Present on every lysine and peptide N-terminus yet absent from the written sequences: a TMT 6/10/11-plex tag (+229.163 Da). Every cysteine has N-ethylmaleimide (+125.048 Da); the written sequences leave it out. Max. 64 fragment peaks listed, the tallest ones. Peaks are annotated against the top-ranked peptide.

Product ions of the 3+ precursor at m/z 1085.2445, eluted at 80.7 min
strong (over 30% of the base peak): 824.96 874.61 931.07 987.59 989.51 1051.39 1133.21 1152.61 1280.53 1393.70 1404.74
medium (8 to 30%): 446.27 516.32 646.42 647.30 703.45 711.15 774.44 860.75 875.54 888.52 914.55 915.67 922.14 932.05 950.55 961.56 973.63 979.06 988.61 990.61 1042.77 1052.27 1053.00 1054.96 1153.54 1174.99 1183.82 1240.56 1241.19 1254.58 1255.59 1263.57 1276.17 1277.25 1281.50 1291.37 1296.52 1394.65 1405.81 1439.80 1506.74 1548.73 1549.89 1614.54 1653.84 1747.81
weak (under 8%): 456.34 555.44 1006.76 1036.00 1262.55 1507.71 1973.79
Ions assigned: y3 703.45, y4 774.44, y5 888.52, y6 989.51, y7 1152.61, y8 1280.53, y9 1393.70, y12^2+ 860.75, y19^2+ 1404.74, b2 446.27, b4 950.55, b7^2+ 646.42, b8^2+ 711.15, b10^2+ 824.96, b11 1747.81, b11^2+ 874.61, b12^2+ 931.07, b13^2+ 987.59, b14^2+ 1051.39, b15^2+ 1133.21, b16^2+ 1183.82, b17^2+ 1240.56, b18^2+ 1276.17, b20^2+ 1439.80, y8-H2O 1262.55, y8-NH3 1263.57, b12-H2O^2+ 922.14, b14-H2O^2+ 1042.77, y10 or a9 1506.74, y6 13C 990.61, y7 13C 1153.54, y8 13C 1281.50, y9 13C 1394.65
Peptide candidates:
  TDFKPEDENNVLIQYTNACVK (confident, 99%)
Modified residues: only the fixed ones
Calculated mass: 3252.6945 Da
Error: +5.3 ppm
Explained intensity: 69%
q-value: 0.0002
Protein match: Exocyst complex component 5 (Exoc5, Q3TPX4)
Protein positions: 558-578

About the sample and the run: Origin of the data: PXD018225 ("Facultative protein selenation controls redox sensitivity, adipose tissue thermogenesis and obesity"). Sample from Mus musculus. The proteins underwent trypsin digestion. Acquired on LTQ Orbitrap Velos with CID. Fragments were measured at unit resolution, so match them within 0.5 m/z.